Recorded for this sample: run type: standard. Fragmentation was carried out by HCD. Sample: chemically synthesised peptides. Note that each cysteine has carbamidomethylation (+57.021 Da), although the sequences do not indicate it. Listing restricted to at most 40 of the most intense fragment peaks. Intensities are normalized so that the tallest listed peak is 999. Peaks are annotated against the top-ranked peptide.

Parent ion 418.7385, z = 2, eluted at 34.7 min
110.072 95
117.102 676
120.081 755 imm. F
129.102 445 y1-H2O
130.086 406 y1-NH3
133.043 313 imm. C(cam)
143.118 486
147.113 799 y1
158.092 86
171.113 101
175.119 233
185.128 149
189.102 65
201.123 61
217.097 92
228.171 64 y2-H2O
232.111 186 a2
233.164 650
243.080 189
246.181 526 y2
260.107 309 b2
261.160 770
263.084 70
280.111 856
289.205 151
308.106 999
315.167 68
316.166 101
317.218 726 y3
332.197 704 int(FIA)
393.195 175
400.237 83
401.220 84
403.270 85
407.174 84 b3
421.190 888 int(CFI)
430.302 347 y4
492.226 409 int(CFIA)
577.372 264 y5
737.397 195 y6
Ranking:
- VCFIAVK: 99%
PTMs: only the fixed ones | Neutral mass: 835.462 Da | Stretches of unproven order: none